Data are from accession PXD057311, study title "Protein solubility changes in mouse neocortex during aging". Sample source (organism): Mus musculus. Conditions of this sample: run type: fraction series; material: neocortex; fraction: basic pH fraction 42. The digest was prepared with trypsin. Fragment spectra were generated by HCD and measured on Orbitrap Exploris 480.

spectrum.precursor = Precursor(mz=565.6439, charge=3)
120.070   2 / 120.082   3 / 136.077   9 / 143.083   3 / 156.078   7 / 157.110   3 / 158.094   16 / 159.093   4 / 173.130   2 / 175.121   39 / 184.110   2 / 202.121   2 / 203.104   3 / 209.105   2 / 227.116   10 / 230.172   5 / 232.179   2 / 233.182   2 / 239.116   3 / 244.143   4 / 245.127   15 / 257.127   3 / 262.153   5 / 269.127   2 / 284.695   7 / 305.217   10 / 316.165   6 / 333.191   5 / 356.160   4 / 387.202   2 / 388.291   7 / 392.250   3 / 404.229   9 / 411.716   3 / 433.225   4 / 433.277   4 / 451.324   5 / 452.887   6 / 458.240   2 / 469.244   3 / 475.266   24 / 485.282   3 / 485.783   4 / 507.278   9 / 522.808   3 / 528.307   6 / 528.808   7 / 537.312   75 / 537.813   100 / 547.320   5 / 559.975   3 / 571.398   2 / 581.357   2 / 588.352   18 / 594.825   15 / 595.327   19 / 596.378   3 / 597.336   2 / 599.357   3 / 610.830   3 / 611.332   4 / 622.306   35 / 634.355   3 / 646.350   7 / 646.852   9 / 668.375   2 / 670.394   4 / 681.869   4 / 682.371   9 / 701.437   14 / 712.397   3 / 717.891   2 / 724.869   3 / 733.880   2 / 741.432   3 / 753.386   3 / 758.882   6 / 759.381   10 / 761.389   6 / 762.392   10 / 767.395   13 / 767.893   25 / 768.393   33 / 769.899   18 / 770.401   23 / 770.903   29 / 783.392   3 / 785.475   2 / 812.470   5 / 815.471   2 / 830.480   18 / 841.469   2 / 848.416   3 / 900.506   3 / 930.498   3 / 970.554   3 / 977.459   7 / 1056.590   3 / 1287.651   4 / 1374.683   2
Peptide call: (+304.21)-SDDSRELIAAASR
ID confidence: 99%
Modified residues: a TMTpro tag on the N-terminus; Precursor mass error: +10.6 ppm; Share of listed intensity explained: 59%; Backbone bonds with an ion: 11 of 12; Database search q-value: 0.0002; Source protein: Metabotropic glutamate receptor 3 (Grm3, Q9QYS2); Protein positions: 278-290; Species: Mus musculus; Neutral mass: 1693.910 Da
Assigned peaks: int AA = 143.08; y1-H2O = 157.11; y1-NH3 = 158.09; y1 = 175.12; y2-H2O = 244.14; y2-NH3 = 245.13; y2 = 262.15; cleaved tag = 305.22; y3-NH3 = 316.17; y3 = 333.19; y4-NH3 = 387.20; b1 = 392.25; y4 = 404.23; b5²⁺ = 433.23; y5-NH3 = 458.24; y5 = 475.27; y9-NH3²⁺ = 485.28; y9-NH3²⁺ isotope = 485.78; b2 = 507.28; y10-H2O²⁺ = 528.31; y10-H2O²⁺ isotope = 528.81; y10²⁺ = 537.31; y10²⁺ isotope = 537.81; y6 = 588.35; y11²⁺ = 594.83; y11²⁺ isotope = 595.33; b8²⁺ = 610.83; b3 = 622.31; b9²⁺ = 646.35; b9²⁺ isotope = 646.85; b10²⁺ = 681.87; y7 = 701.44; y8-H2O = 812.47; y8 = 830.48; b5-NH3 = 848.42; b6-NH3 = 977.46; y10-NH3 = 1056.59